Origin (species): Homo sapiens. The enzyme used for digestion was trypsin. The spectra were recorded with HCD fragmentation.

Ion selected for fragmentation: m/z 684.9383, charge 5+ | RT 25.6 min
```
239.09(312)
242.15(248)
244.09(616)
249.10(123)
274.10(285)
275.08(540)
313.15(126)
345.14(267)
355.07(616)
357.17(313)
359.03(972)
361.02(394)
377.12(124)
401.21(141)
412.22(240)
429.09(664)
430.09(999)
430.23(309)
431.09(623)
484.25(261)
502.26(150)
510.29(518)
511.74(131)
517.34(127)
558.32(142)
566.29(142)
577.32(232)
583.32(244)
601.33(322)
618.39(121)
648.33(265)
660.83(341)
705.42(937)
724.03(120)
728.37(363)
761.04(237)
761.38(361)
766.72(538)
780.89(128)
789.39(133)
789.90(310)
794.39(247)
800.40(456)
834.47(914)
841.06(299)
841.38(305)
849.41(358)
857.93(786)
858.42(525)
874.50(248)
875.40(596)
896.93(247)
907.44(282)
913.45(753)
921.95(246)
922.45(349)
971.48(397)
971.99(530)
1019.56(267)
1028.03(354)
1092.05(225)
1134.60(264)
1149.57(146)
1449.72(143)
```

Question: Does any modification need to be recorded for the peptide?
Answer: Yes, it carries carbamylation on the N-terminus and carbamidomethylation on C6.

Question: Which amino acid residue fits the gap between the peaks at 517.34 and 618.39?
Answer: The gap equals 101.05 and corresponds to threonine (T), which has a residue mass of 101.05.

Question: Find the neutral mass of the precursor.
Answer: (m/z − 1.00728) × 5 = 3419.655 Da.

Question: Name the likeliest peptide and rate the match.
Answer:
- [+43.0058]-KTQTVC[+57.0215]NFTDGALVQHQEWDGKESTITRK 0.99

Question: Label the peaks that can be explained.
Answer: 517.34 y4, 618.39 y5, 705.42 y6, 834.47 y7, 1019.56 y9, 510.29 y9²⁺, 1134.60 y10, 1449.72 y12, 789.39 y13²⁺, 857.93 y14²⁺, 921.95 y15²⁺, 971.48 y16²⁺, 1028.03 y17²⁺, 1092.05 y19²⁺, 728.37 y19³⁺, 1149.57 y20²⁺, 766.72 y20³⁺, 800.40 y21³⁺, 849.41 y22³⁺, 401.21 b3, 502.26 b4, 601.33 b5, 875.40 b7, 511.74 b8²⁺, 789.90 b14²⁺, 922.45 b16²⁺, 484.25 b4-H2O, 583.32 b5-H2O, 780.89 b14-H2O²⁺, 913.45 b16-H2O²⁺, 242.15 internal GAL, 244.09 internal DGA, 274.10 internal TDG, 275.08 internal C[+57.0215]N, 345.14 internal TDGA, 357.17 internal DGAL, 430.23 internal TQTV

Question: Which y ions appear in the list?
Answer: y4, y5, y6, y7, y9, y10, y12, y13, y14, y15, y16, y17, y19, y20, y21 and y22.